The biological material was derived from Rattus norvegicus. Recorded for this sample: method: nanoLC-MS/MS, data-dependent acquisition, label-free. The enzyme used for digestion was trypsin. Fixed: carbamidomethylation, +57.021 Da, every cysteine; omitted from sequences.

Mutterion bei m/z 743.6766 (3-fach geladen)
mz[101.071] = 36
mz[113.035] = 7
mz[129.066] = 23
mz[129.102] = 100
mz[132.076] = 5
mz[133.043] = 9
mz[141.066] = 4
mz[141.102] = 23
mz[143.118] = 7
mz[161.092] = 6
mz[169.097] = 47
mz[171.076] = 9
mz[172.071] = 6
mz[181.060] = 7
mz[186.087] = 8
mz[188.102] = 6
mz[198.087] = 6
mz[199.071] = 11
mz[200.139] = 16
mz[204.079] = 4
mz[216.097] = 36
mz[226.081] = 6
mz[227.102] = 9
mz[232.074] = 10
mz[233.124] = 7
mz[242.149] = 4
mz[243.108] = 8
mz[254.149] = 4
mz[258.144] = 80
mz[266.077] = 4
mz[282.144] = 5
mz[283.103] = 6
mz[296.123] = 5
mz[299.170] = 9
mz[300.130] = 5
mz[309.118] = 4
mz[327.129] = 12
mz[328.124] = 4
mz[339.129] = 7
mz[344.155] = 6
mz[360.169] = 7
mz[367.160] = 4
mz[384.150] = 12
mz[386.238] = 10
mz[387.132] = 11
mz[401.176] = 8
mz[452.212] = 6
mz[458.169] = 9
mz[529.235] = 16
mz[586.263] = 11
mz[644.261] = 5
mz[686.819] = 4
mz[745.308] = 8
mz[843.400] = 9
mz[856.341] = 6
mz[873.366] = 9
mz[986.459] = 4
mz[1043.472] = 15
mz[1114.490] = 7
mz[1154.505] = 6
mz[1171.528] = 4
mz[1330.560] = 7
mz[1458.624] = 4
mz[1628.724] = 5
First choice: TNQGLQTDQREDPECAKPAA (0.90)
PTMs: only the fixed ones | Chemical formula: C89H145N29O36S | Precursor mass error: -2.2 ppm | Intensity explained: 42% | Cleavage: one end was not made by the enzyme
Matched peaks:
258.144 y3
101.071 imm Q
216.097 b2
529.235 int. DQRE
384.150 b4-NH3
327.129 b3-NH3
199.071 b2-NH3
586.263 int. PECAK
387.132 int. PEC
386.238 y4
843.400 y8
458.169 int. PECA
299.170 int. QGL
133.043 imm C(cam)
401.176 b4
360.169 int. CAK
344.155 b3
188.102 a2
198.087 b2-H2O
161.092 y2
300.130 int. NQG
986.459 b9